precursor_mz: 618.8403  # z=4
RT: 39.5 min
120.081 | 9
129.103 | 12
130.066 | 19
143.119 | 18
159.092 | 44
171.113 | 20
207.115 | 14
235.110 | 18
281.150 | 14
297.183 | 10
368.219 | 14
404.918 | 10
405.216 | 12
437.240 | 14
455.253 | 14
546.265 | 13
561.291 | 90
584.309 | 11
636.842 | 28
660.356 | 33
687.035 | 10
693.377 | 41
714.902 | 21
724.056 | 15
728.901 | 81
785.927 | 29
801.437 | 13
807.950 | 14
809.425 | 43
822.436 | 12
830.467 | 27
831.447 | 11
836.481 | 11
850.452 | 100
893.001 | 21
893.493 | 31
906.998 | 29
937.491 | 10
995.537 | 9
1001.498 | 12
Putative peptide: ELRDFIERGGVIAWGIVPTSEK 0.90
Formula: C112H178N30O33 | Monoisotopic mass: 2471.3173 Da | Precursor mass error: +6.0 ppm | Cleavages seen: 7 of 21 | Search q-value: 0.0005 | Source protein: Methionine synthase II (Cobalamin-independent) (SAMN02745219_00626, A0A1M6CC59) | Protein positions: 266-287 | Order not fixed by the main ion series: E1-V11, P18-K22
What each peak is: 120.08 [Imm-F]; 129.10 [y1-H2O]; 130.07 [y2-NH3++]; 143.12 [int GI-CO]; 159.09 [Imm-W]; 171.11 [int GI]; 281.15 [y5++]; 561.29 [y5]; 636.84 [b11++]; 660.36 [y6]; 693.38 [b12++]; 728.90 [b13++]; 830.47 [y8]; 850.45 [b15++]; 907.00 [b16++]

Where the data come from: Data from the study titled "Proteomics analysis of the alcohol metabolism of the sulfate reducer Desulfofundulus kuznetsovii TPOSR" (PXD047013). The sample was taken from Desulfofundulus sp. TPOSR. Sample conditions: strain: TPOSR (DSM 110707); genome: GCF_011393055.1; material: cells; treatment: lactate (20 mM) as electron donor; time: mid-exponential phase. Digestion: trypsin. Mass spectrometer Orbitrap Exploris 480, fragmentation HCD.